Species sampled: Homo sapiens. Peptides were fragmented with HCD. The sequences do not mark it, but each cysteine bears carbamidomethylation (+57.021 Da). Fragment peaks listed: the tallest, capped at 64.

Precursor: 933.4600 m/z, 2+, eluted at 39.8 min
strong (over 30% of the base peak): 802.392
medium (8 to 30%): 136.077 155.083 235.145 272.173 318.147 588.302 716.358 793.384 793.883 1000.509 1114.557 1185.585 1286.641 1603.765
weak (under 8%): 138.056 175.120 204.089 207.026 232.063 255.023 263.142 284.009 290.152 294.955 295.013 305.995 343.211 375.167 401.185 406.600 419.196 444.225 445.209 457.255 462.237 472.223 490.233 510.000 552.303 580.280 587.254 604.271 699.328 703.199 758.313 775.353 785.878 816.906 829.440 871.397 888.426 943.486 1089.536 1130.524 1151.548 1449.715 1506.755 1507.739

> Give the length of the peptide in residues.
Residue count: 17.

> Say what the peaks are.
802.392 -> y_15²⁺; 793.883 -> y_15-NH3²⁺; 1114.557 -> y_10; 1185.585 -> y_11; 1000.509 -> y_9; 1286.641 -> y_12; 716.358 -> y_6; 235.145 -> a_2; 318.147 -> PGY internal; 136.077 -> imm. Y; 793.384 -> y_15-H2O²⁺; 272.173 -> y_2; 588.302 -> y_5; 1603.765 -> y_15; 155.083 -> PG internal; 343.211 -> y_3; 457.255 -> y_4; 419.196 -> PGYT internal; 829.440 -> y_7; 943.486 -> y_8; 263.142 -> b_2; 490.233 -> PGYTA internal; 1449.715 -> y_13; 580.280 -> b_5; 175.120 -> y_1; 699.328 -> y_6-NH3

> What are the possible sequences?
YVPGYTANGNIQMNAPR, probability 0.99

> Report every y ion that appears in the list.
y1, y2, y3, y4, y5, y6, y7, y8, y9, y10, y11, y12, y13 and y15.

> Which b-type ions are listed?
b2 and b5.